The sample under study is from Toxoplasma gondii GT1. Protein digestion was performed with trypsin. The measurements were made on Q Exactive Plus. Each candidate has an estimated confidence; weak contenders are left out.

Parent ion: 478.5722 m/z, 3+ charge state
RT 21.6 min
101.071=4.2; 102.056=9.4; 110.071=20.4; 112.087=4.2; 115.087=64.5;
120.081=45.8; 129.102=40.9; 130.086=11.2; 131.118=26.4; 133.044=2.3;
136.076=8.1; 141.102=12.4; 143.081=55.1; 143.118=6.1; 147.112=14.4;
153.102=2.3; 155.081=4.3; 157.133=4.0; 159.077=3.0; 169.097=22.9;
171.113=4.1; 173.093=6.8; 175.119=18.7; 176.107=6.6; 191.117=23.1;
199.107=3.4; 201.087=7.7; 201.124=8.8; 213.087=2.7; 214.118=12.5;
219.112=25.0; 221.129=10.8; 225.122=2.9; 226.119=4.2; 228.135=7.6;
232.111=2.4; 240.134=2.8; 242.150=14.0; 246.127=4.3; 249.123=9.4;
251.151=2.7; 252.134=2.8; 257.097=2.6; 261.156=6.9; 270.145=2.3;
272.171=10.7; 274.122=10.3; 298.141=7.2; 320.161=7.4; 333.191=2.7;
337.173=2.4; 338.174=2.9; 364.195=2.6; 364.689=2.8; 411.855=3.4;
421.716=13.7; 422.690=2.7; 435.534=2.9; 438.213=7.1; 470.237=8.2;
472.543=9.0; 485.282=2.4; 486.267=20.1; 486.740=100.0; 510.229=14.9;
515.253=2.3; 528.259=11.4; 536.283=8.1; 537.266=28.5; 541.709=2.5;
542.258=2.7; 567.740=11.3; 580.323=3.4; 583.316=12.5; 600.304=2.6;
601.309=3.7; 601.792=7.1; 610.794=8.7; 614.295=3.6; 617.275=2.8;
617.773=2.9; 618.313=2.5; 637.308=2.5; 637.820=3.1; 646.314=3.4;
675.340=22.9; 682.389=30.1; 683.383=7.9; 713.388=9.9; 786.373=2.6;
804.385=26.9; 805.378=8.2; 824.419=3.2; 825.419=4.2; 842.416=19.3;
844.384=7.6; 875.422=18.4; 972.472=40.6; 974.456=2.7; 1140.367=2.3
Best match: AAAFTPAEGGEREK - high, 99%
Elemental formula: C61H96N18O22
Error: +0.1 ppm
Intensity explained: 62%
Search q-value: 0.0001
Measured neutral mass: 1432.695 Da
Interpreted peaks:
147.112  y1
618.313  y5
675.340  y6
338.174  y6^2
804.385  y7
875.422  y8
438.213  y8^2
972.472  y9
486.740  y9^2
537.266  y10^2
610.794  y11^2
646.314  y12^2
143.081  b2
214.118  b3
129.102  y1-18
130.086  y1-17
600.304  y5-18
786.373  y7-18
528.259  y10-18^2
601.792  y11-18^2
637.308  y12-18^2
115.087  a2
141.102  int(PA-28)
169.097  int(PA)
171.113  int(TP-28)
173.093  int(AE-28)
191.117  int(AF-28)
199.107  int(TP)
201.087  int(AE)
219.112  int(AF)
221.129  int(FT-28)
249.123  int(FT)
252.134  int(TPA-18)
270.145  int(TPA)
298.141  int(PAE)
320.161  int(AFT)
102.056  imm E
112.087  imm R-17
120.081  imm F